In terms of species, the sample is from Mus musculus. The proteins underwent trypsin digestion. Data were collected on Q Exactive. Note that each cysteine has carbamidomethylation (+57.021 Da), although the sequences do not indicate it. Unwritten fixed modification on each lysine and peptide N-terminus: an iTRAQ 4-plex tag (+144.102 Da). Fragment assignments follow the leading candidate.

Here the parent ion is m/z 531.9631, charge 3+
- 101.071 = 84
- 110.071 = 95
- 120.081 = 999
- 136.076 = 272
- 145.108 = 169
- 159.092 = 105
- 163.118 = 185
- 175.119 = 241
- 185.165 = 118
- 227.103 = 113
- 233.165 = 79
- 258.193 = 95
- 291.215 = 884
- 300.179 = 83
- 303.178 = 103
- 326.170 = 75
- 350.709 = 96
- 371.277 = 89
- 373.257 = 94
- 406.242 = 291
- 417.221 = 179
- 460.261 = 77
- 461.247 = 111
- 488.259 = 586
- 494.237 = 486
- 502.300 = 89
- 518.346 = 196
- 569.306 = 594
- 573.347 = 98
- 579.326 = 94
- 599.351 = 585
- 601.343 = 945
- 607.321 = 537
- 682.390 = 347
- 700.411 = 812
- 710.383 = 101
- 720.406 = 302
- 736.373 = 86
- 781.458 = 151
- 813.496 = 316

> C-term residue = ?
Arginine (R)

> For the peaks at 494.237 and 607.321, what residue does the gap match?
Peak-to-peak difference 113.084; matches leucine or isoleucine (L/I), residue mass 113.084.

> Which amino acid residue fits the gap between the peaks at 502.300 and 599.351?
Delta = 97.051; match: proline (P) (residue mass 97.053).

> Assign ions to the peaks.
101.071 is immonium Q | 120.081 is immonium F | 136.076 is immonium Y | 145.108 is intact tag | 175.119 is y1 | 300.179 is y5++ | 326.170 is int PEV | 373.257 is y3 | 494.237 is b3 | 502.300 is y4 | 579.326 is a4 | 599.351 is y5 | 607.321 is b4 | 710.383 is y6-NH3 | 720.406 is b5

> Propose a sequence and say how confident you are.
- GYELLFQPEVVR, probability 99%

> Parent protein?
Catenin delta-1 (Ctnnd1, P30999), residues 655 to 666 (not unique: other genes encoding it, 1).